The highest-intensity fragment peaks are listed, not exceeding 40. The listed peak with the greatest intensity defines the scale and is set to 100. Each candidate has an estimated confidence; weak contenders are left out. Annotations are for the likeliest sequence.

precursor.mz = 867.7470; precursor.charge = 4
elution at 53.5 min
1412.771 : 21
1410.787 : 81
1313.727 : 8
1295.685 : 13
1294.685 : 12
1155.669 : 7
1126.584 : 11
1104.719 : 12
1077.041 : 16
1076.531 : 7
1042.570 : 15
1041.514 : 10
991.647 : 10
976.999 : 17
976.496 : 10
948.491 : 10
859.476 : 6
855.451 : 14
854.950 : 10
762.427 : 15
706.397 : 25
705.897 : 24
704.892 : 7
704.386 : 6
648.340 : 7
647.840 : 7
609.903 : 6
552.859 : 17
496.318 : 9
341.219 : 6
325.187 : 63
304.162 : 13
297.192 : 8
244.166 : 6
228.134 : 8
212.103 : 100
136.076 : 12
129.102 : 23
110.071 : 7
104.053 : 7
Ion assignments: imm. H at 110.07, b2 at 228.13, y2 at 304.16, int. GLGP at 325.19, b3 at 341.22, b10^2+ at 496.32, b11^2+ at 552.86, y11^2+ at 647.84, y11^2+ isotope at 648.34, y12^2+ at 704.39, y12^2+ isotope at 704.89, y15^2+ at 854.95, y15^2+ isotope at 855.45, y23^3+ at 859.48, y17^2+ at 976.50, y17^2+ isotope at 977.00, b10 at 991.65, y19^2+ at 1076.53, y19^2+ isotope at 1077.04, b11 at 1104.72, y9 at 1126.58, y11 at 1294.69, y11 isotope at 1295.69
Proposed sequence: LNIVKGLGPVLIVAEGWSVDLPAEVHKTLDER
Probability: 90%
Other possibilities: none found
Modified residues: none; Calculated mass: 3466.9188 Da; Mass error: +11.6 ppm; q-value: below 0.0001; Organism: Akkermansia muciniphila; Neutral mass: 3466.959 Da; Residues whose order the peaks leave open: L1-N2, V4-P9, I12-V13, A14-E15, G16-W17, S18-D20, P22-A23, E24-D30, E31-R32

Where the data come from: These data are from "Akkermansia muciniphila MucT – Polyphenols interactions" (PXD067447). The sample was sourced from Akkermansia muciniphila ATCC BAA-835. Experimental condition: strain: MucT (ATCC BAA-835); material: cells; medium: basal medium; treatment: vehicle control; time: 21 h. Peptides were generated by digestion with trypsin. Mass spectrometer: Orbitrap Exploris 480. Fragmentation method: HCD.